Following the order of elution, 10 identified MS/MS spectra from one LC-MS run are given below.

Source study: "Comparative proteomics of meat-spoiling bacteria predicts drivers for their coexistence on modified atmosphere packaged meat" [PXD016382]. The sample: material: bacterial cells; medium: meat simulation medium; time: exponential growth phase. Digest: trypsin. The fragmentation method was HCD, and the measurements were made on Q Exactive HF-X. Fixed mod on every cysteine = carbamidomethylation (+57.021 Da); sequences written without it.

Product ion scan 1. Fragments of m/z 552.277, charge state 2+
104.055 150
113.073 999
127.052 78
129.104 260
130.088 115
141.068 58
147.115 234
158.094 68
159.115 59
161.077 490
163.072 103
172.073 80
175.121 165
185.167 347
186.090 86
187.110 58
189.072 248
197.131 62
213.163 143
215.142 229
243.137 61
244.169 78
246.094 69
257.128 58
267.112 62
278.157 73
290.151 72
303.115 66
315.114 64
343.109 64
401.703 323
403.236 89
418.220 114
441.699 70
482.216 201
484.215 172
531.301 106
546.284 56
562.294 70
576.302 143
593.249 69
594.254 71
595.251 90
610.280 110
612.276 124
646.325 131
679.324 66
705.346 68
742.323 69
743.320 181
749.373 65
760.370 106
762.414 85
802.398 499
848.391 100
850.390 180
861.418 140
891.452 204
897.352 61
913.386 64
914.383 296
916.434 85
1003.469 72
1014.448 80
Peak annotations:
| m/z | ion |
|---|---|
| 158.094 | y1-NH3 |
| 175.121 | y1 |
| 215.142 | a2 |
| 243.137 | b2 |
| 290.151 | y2 |
| 403.236 | y3 |
| 531.301 | y4 |
| 646.325 | y5 |
| 760.370 | y6 |
| 861.418 | y7 |
Leading candidate: ELTNDQLDR - fairly confident
PTMs: none; Chemical formula: C44H74N14O19; Stretches of unproven order: E1-L2

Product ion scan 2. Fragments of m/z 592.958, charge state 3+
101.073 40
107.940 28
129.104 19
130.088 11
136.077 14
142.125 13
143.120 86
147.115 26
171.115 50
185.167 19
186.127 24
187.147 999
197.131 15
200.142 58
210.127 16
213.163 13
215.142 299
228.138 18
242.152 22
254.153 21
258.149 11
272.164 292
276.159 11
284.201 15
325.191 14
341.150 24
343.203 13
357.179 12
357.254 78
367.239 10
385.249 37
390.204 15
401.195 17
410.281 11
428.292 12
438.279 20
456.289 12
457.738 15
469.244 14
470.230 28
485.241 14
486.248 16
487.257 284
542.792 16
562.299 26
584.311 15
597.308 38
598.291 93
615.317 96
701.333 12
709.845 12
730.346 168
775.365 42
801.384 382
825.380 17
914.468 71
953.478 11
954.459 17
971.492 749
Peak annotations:
| m/z | ion |
|---|---|
| 101.073 | Q immonium |
| 129.104 | y1-H2O |
| 130.088 | y1-NH3 |
| 136.077 | Y immonium |
| 147.115 | y1 |
| 200.142 | a2 |
| 210.127 | b2-H2O |
| 228.138 | b2 |
| 469.244 | y7++ |
| 701.333 | y11-NH3++ |
| 709.845 | y11++ |
| 775.365 | y12++ |
Leading candidate: NIMQDTHDINEYRK - fairly confident
PTMs: none; Chemical formula: C74H117N23O26S; Stretches of unproven order: N1-I2, Q4-H7, D8-R13
Probable co-eluting peptide: TLGLADQPNEK (2+), giving b2 215.142, b3 272.164, y2 276.159, b4 385.249, y3 390.204, b5 456.289, y4 487.257, y5 615.317, y6 730.346, y7 801.384, y8 914.468, y9 971.492

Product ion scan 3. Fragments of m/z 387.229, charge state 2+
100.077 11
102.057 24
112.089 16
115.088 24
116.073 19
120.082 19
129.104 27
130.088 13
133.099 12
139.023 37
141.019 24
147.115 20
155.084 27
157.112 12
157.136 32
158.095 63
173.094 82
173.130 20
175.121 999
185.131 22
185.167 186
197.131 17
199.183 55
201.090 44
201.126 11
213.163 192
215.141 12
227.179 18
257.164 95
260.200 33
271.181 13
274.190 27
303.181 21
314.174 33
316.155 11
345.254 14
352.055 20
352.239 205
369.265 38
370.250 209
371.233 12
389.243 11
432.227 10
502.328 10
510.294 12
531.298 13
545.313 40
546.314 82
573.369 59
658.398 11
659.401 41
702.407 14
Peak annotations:
| m/z | ion |
|---|---|
| 102.057 | E immonium |
| 129.104 | y1-H2O |
| 130.088 | y1-NH3 |
| 147.115 | y1 |
| 173.094 | a2 |
| 201.090 | b2 |
| 260.200 | y2 |
| 371.233 | y3-H2O |
| 389.243 | y3 |
| 502.328 | y4 |
| 573.369 | y5 |
| 702.407 | y6 |
Leading candidate: AEALEIK - fairly confident
PTMs: none; Chemical formula: C34H60N8O12; Stretches of unproven order: none

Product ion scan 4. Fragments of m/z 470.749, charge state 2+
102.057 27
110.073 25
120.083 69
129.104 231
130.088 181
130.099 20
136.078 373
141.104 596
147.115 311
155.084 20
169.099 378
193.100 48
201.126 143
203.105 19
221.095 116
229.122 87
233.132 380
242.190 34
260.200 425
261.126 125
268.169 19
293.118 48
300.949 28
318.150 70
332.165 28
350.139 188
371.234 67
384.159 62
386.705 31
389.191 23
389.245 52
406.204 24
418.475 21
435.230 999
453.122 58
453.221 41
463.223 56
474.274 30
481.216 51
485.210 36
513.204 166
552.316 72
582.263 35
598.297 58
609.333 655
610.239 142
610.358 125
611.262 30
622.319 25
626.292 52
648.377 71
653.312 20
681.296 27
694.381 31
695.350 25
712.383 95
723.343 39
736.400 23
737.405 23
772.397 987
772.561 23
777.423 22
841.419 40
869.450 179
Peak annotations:
| m/z | ion |
|---|---|
| 102.057 | E immonium |
| 129.104 | y1-H2O |
| 130.088 | y1-NH3 |
| 136.078 | Y immonium |
| 141.104 | a2 |
| 147.115 | y1 |
| 169.099 | b2 |
| 193.100 | internal-YG-CO |
| 221.095 | internal-YG |
| 233.132 | internal-PY-CO |
| 242.190 | y2-H2O |
| 260.200 | y2 |
| 261.126 | internal-PY |
| 293.118 | internal-YE |
| 318.150 | internal-PYG |
| 332.165 | b3 |
| 350.139 | internal-GYE |
| 371.234 | y3-H2O |
| 384.159 | internal-YGY |
| 386.705 | y6++ |
| 389.191 | b4 |
| 389.245 | y3 |
| 406.204 | internal-YEI |
| 435.230 | y7++ |
| 463.223 | internal-GYEI |
| 481.216 | internal-PYGY |
| 513.204 | internal-YGYE |
| 552.316 | y4 |
| 609.333 | y5 |
| 681.296 | b6 |
| 723.343 | internal-PYGYEI |
| 772.397 | y6 |
| 869.450 | y7 |
Leading candidate: APYGYEIK - confident
PTMs: none; Chemical formula: C45H65N9O13; Stretches of unproven order: none

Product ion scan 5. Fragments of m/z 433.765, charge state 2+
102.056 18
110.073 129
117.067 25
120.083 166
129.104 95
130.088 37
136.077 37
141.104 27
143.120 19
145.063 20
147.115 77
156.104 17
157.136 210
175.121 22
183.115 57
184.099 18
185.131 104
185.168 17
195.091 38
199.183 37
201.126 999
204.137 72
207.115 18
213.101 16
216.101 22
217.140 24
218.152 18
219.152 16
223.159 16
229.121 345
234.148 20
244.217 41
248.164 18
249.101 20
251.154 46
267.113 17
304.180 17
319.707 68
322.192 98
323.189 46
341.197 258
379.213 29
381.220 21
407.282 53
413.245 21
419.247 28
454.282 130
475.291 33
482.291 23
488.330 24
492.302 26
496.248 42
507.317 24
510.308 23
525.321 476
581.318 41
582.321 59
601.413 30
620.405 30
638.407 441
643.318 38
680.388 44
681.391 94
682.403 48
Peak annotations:
| m/z | ion |
|---|---|
| 110.073 | H immonium |
| 129.104 | y1-H2O |
| 130.088 | y1-NH3 |
| 147.115 | y1 |
| 157.136 | internal-IA-CO |
| 185.131 | internal-IA |
| 195.091 | internal-HG |
| 201.126 | a2 |
| 204.137 | y2 |
| 223.159 | internal-LH-CO |
| 229.121 | b2 |
| 251.154 | internal-LH |
| 319.707 | y6++ |
| 322.192 | internal-ALH |
| 323.189 | y3-H2O |
| 341.197 | y3 |
| 379.213 | internal-ALHG |
| 413.245 | b4 |
| 454.282 | y4 |
| 525.321 | y5 |
| 638.407 | y6 |
Leading candidate: DLIALHGK - confident
PTMs: none; Chemical formula: C39H67N11O11; Stretches of unproven order: D1-L2

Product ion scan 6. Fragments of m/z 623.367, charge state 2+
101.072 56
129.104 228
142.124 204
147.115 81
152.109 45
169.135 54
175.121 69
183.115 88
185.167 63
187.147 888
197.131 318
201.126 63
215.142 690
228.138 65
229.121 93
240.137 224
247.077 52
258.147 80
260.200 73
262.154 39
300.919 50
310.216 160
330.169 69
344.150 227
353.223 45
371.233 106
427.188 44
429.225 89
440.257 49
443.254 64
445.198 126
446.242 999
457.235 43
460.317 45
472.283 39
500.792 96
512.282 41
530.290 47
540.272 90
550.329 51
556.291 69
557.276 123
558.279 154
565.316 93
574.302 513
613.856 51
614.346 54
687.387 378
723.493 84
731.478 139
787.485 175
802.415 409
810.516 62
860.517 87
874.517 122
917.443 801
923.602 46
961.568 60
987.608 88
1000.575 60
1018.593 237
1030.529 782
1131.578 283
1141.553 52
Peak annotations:
| m/z | ion |
|---|---|
| 101.072 | a2 |
| 129.104 | y1-H2O |
| 147.115 | y1 |
| 228.138 | b3 |
| 260.200 | y2 |
| 460.317 | y4 |
| 472.283 | y9-H2O++ |
| 500.792 | y10-H2O++ |
| 550.329 | y11-H2O++ |
| 731.478 | y7 |
| 860.517 | y8 |
| 961.568 | y9 |
| 1000.575 | y10-H2O |
| 1018.593 | y10 |
Leading candidate: GAVGTEGTLTVIK - fairly confident
PTMs: none; Chemical formula: C54H96N14O19; Stretches of unproven order: G1-V3, G7-L9, T10-V11
Probable co-eluting peptide: ITLDDIQPSSR (2+), giving y1 175.121, b2 215.142, y2 262.154, b4 443.254, y4 446.242, y5 574.302, y6 687.387, y7 802.415, y8 917.443, y9 1030.529, y10 1131.578

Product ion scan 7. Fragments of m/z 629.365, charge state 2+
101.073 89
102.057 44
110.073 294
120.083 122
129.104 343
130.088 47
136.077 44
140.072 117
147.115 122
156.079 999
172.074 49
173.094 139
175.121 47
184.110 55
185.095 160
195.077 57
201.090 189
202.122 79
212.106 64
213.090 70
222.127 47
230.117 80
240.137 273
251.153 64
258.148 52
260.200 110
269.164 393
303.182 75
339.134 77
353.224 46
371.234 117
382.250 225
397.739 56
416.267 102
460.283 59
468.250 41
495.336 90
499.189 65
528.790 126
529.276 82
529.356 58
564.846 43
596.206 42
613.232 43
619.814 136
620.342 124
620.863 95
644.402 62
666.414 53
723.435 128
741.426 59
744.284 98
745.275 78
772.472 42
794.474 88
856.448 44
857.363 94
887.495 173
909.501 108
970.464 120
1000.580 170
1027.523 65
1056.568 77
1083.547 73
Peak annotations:
| m/z | ion |
|---|---|
| 101.073 | Q immonium |
| 102.057 | a1 |
| 129.104 | y1-H2O |
| 130.088 | y1-NH3 |
| 147.115 | y1 |
| 240.137 | b2-H2O |
| 258.148 | b2 |
| 260.200 | y2 |
| 353.224 | b3-H2O |
| 371.234 | b3 |
| 460.283 | y4 |
| 468.250 | b4-H2O |
| 564.846 | y10++ |
| 644.402 | y6 |
| 772.472 | y7 |
| 887.495 | y8 |
| 1000.580 | y9 |
Leading candidate: EKIDQALAELK - confident
PTMs: none; Chemical formula: C55H96N14O19; Stretches of unproven order: A6-L7, A8-E9
Probable co-eluting peptide: AEFDAGHILGAR (2+), giving y1 175.121, b2 201.090, y3 303.182, y4 416.267, y5 529.356, y6 666.414, y7 723.435, y8 794.474, y9 909.501, y10 1056.568

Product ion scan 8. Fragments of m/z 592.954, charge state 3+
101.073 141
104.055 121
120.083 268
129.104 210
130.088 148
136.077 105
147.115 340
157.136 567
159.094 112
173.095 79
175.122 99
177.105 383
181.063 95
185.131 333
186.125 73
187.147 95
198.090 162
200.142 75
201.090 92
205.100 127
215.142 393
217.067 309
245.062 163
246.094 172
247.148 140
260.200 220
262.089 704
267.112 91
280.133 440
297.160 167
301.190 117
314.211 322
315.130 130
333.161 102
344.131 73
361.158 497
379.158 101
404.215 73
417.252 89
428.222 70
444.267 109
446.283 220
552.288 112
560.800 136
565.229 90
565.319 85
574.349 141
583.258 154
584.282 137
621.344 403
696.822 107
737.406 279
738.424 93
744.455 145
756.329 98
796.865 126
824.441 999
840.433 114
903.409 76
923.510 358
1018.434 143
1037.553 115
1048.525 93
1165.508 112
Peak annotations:
| m/z | ion |
|---|---|
| 104.055 | M immonium |
| 120.083 | F immonium |
| 157.136 | a2 |
| 175.122 | y1 |
| 185.131 | b2 |
| 583.258 | y9++ |
| 696.822 | y11++ |
| 796.865 | y13++ |
| 903.409 | y7 |
| 1018.434 | y8 |
| 1165.508 | y9 |
Leading candidate: ALAENLFDSEEHM(+15.99)VR - fairly confident
PTMs: oxidation on M13; Chemical formula: C75H117N21O27S; Stretches of unproven order: A1-L2, A3-E4, N5-L6, S9-V14
Probable co-eluting peptide: M(+15.99)NVSYQWLK (2+), giving y1 147.115, y2 260.200, b2 262.089, b3 361.158, y3 446.283, y5 737.406, y6 824.441, y7 923.510, y8 1037.553

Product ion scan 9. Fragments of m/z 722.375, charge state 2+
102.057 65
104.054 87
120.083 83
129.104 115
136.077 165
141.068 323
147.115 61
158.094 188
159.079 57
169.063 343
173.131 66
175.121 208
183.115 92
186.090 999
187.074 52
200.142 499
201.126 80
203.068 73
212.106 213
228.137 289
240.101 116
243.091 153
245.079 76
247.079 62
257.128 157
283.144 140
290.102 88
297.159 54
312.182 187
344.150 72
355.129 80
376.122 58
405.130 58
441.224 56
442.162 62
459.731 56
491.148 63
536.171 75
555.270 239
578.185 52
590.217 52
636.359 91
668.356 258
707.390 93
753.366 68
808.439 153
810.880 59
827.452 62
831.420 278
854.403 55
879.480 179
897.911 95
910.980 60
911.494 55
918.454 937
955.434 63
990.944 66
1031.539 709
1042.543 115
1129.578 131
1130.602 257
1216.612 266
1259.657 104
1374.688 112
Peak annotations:
| m/z | ion |
|---|---|
| 120.083 | F immonium |
| 136.077 | Y immonium |
| 158.094 | y1-NH3 |
| 175.121 | y1 |
| 200.142 | a2 |
| 228.137 | b2 |
| 297.159 | b3-H2O |
| 636.359 | y5 |
| 707.390 | y6 |
| 808.439 | y7 |
| 879.480 | y8 |
| 1042.543 | y9 |
| 1129.578 | y10 |
| 1216.612 | y11 |
Leading candidate: NLSSYATAFLNSR - confident
PTMs: none; Chemical formula: C63H98N18O21; Stretches of unproven order: N1-L2, F9-S12

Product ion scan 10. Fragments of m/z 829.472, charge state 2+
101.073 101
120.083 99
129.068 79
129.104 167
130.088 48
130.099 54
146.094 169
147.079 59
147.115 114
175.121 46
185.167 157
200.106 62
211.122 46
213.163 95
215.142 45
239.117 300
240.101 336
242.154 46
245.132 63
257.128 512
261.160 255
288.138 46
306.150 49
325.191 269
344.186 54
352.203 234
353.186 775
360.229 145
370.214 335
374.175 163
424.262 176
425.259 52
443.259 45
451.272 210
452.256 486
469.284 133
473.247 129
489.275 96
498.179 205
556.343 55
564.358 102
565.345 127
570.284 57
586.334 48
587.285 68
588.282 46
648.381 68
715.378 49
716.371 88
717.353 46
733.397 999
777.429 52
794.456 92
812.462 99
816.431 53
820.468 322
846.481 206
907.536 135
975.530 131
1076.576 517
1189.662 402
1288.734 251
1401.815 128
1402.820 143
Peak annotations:
| m/z | ion |
|---|---|
| 101.073 | a1 |
| 120.083 | F immonium |
| 129.104 | y1-H2O |
| 130.088 | y1-NH3 |
| 147.115 | y1 |
| 185.167 | internal-IV-CO |
| 213.163 | internal-IV |
| 215.142 | internal-IT |
| 239.117 | b2-H2O |
| 240.101 | b2-NH3 |
| 242.154 | internal-QI |
| 245.132 | internal-PF |
| 257.128 | b2 |
| 261.160 | y2 |
| 344.186 | internal-ITE |
| 352.203 | b3-H2O |
| 353.186 | b3-NH3 |
| 360.229 | y3 |
| 370.214 | b3 |
| 374.175 | internal-PFE |
| 443.259 | internal-VITE |
| 451.272 | b4-H2O |
| 452.256 | b4-NH3 |
| 469.284 | b4 |
| 473.247 | internal-PFEV |
| 489.275 | y4 |
| 564.358 | b5-H2O |
| 565.345 | b5-NH3 |
| 586.334 | y10-H2O++ |
| 716.371 | y6-NH3 |
| 733.397 | y6 |
| 794.456 | b7-H2O |
| 812.462 | b7 |
| 820.468 | prec-H2O++ |
| 846.481 | y7 |
| 907.536 | b8-H2O |
| 975.530 | y8 |
| 1076.576 | y9 |
| 1189.662 | y10 |
| 1288.734 | y11 |
| 1401.815 | y12 |
| 1402.820 | y12 M+1 |
Leading candidate: QQIVITEIPFEVNK - confident
PTMs: none; Chemical formula: C76H124N18O23; Stretches of unproven order: P9-F10